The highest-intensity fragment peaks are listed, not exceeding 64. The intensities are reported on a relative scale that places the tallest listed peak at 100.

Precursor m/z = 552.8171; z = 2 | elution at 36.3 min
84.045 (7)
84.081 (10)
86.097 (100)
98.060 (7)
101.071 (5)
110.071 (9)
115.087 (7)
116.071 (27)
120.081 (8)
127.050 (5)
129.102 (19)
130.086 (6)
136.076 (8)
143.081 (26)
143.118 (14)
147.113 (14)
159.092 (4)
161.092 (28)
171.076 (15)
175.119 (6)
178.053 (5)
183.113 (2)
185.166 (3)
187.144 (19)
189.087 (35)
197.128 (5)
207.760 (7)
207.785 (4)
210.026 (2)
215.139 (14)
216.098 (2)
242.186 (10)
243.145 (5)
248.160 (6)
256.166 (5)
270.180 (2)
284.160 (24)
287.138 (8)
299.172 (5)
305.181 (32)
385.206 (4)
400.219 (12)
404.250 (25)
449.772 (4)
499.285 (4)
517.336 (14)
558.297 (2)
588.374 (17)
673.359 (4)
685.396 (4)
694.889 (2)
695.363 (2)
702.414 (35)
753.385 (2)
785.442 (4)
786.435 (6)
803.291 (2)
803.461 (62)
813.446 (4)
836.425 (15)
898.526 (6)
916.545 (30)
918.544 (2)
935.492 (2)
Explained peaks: 147.113 -> y1+ +K; 248.160 -> y2+ +T; 305.181 -> y3+ +G; 404.250 -> y4+ +V; 517.336 -> y5+ +L; 588.374 -> y6+ +A; 702.414 -> y7+ +N; 803.461 -> y8+ +T; 916.545 -> y9+ +L; 189.087 -> b2+ +ST; 129.102 -> y1-H2O+; 130.086 -> y1-NH3+; 786.435 -> y8-NH3+; 898.526 -> y9-H2O+; 449.772 -> y9-H2O++; 171.076 -> b2-H2O+; 284.160 -> b3-H2O+; 385.206 -> b4-H2O+; 161.092 -> a2+; 187.144 -> internal TL-CO; 197.128 -> internal TL-H2O; 215.139 -> internal TL; 216.098 -> internal TN; 270.180 -> internal LVG; 299.172 -> internal NAL; 400.219 -> internal LTNA; 84.081 -> imm(K-NH3); 86.097 -> imm(L/I)
Putative IDs:
1) STLTNALVGTK - confident, 99%
Modifications: none
Chemical formula: C47H85N13O17
Error: +0.9 ppm
Taxon: Amycolatopsis mediterranei
Precursor neutral mass: 1103.620 Da
Residues the ladder does not order: S1-T2

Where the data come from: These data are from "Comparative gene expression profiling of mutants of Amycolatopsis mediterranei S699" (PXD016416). The biological material was derived from Amycolatopsis mediterranei S699. Digested with trypsin. Instrument of acquisition: Q Exactive.